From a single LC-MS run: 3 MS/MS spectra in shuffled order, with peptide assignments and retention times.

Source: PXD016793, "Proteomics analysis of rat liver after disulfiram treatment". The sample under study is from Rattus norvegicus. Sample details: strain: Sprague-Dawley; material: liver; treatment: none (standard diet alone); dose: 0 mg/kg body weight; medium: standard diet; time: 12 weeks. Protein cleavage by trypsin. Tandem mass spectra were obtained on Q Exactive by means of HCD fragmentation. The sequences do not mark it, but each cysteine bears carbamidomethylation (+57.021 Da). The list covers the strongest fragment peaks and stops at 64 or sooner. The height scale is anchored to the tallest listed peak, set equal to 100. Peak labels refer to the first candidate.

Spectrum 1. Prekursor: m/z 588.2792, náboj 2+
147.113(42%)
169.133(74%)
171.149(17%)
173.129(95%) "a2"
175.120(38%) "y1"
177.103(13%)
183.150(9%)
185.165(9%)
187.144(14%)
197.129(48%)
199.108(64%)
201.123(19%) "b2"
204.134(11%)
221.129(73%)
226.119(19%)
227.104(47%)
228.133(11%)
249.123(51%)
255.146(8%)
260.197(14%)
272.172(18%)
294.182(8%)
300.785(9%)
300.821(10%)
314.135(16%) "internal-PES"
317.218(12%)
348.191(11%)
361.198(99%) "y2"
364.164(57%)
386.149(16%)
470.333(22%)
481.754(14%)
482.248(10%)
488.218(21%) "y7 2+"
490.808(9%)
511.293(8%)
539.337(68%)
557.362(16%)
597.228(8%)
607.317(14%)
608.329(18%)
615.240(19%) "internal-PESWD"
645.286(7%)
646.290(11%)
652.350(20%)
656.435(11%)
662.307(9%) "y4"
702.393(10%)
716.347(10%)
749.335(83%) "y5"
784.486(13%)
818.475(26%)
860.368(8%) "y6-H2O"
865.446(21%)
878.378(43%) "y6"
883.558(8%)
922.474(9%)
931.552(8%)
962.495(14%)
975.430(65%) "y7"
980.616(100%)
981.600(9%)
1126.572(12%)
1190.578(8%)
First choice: SLPESWDWR (0.99)
Recorded at 99.1 min

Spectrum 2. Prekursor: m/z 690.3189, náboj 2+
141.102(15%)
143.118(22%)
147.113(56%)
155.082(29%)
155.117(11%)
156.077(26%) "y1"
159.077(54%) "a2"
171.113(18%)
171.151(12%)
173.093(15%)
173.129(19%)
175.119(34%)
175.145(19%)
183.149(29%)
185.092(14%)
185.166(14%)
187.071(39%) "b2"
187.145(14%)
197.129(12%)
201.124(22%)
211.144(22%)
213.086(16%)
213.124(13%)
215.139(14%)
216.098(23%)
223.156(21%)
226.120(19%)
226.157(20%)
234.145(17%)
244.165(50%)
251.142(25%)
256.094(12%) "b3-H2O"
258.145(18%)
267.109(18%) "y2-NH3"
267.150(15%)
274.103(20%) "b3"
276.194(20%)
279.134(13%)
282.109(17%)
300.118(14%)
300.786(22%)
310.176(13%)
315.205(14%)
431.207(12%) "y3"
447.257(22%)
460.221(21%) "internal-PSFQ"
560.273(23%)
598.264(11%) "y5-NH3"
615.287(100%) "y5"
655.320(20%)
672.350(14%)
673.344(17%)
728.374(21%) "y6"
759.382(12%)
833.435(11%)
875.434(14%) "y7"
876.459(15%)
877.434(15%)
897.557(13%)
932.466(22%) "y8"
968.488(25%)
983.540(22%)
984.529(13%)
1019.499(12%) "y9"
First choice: DASSSGFLPSFQH (0.99)
Recorded at 104.7 min

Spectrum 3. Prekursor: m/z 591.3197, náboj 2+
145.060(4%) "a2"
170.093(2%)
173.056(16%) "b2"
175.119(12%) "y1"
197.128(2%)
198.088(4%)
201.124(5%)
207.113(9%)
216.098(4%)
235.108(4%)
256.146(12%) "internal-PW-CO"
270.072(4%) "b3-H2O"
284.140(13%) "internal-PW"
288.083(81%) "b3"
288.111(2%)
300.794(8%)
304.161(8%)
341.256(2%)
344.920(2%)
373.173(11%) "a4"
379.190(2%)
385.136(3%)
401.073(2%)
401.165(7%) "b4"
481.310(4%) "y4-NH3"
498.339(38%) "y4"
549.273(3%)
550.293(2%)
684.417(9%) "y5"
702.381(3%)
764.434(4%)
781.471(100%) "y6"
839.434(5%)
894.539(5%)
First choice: N(deam)GDLPWPLLR (0.98)
Recorded at 135.5 min